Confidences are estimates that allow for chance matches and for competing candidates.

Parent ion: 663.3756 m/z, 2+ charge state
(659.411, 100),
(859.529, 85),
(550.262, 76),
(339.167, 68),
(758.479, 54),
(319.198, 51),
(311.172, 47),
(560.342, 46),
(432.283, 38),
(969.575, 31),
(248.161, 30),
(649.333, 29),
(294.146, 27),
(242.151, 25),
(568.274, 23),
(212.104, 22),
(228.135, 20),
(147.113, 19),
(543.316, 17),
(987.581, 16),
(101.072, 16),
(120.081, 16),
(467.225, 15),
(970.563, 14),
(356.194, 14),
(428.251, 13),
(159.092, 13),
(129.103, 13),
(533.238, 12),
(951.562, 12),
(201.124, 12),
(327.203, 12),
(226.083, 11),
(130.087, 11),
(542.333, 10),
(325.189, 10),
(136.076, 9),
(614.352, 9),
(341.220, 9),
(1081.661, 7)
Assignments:
ion	m/z
y1	147.113
y2	248.161
y3	319.198
y4	432.283
y5	560.342
y6	659.411
y7	758.479
y8	859.529
y9	987.581
b2	226.083
b3	339.167
b4	467.225
b5	568.274
y1-H2O	129.103
y1-NH3	130.087
y5-H2O	542.333
y5-NH3	543.316
y9-H2O	969.575
y9-NH3	970.563
b5-H2O	550.262
b6-H2O	649.333
a3	311.172
int(TV)	201.124
int(NL)	228.135
int(LQ)	242.151
int(VVQ)	327.203
int(VQI)	341.220
int(NLQ)	356.194
int(QTVV)	428.251
imm. Q	101.072
Candidate: (-17.03)-QNLQTVVQIATK - 99%
Modified residues: cyclisation to pyroglutamate on the N-terminus | Molecular formula: C58H100N16O19 | Error: +1.2 ppm | Explained intensity: 87% | Source protein: Clathrin heavy chain (SMACR_05963, A0A8S8ZQY1) | Protein positions: 684-695 | Order not shown by the fragments: Q1-N2

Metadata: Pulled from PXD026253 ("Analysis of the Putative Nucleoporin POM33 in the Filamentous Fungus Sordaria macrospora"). Origin (species): Sordaria macrospora. The digestion used trypsin. The instrument was Q Exactive HF. Processing: isotope clusters collapsed and converted to charge 1; other peaks left as measured.